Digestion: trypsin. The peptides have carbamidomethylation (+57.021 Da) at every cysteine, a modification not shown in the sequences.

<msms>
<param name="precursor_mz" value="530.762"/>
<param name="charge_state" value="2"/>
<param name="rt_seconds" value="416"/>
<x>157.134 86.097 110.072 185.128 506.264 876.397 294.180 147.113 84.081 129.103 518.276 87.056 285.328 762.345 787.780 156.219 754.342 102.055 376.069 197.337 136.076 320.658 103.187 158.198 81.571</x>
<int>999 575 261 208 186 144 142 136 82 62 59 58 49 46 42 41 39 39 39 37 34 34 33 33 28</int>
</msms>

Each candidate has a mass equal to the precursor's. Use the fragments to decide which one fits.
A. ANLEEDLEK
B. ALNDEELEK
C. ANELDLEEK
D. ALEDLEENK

Pick B, ALNDEELEK. Matches among the b and y ions: 2 for A, 5 for B, 2 for C and 3 for D.

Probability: 0.99
Annotated peaks: 147.113 y1 +K; 518.276 y4 +ELE; 762.345 y6 +DE; 876.397 y7 +N; 185.128 b2 +AL; 129.103 y1-18; 157.134 a2; 84.081 Imm-K-17; 86.097 Imm-L/I; 87.056 Imm-N; 102.055 Imm-E